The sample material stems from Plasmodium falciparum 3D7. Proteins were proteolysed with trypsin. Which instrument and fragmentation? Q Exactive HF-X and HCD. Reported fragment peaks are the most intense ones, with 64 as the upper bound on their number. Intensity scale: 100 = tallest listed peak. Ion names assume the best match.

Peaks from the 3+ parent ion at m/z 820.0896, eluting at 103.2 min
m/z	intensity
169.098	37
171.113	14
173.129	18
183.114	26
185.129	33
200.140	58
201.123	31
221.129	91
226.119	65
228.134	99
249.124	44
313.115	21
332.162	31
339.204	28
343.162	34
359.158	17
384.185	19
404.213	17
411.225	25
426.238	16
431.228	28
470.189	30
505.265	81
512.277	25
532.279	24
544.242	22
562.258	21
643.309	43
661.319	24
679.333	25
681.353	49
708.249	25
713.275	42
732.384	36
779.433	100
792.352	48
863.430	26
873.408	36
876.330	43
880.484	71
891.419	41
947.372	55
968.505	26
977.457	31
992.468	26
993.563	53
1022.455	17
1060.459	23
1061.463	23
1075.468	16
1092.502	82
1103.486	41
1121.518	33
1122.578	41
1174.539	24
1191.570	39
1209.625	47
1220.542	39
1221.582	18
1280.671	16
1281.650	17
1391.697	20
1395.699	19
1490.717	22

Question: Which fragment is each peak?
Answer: 404.213 [y3 +QEK] | 505.265 [y4 +T] | 732.384 [y6 +NI] | 863.430 [y7 +M] | 1092.502 [y9 +DN] | 1191.570 [y10 +V] | 1391.697 [y12 +SL] | 228.134 [b2 +NL] | 343.162 [b3 +D] | 681.353 [b6 +PQI] | 968.505 [b9 +SSL] | 1075.468 [y9-NH3] | 1174.539 [y10-NH3] | 200.140 [a2] | 339.204 [int. PQI] | 359.158 [int. TQE] | 426.238 [int. PQIS]

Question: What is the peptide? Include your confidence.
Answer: NLDPQISSLVSLVDNMNITQEK, secure, 99%

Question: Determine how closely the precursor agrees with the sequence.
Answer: The computed m/z is 820.0880; the error is therefore +2.0 ppm.

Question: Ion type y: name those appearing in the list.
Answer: y3, y4, y6, y7, y9, y10 and y12.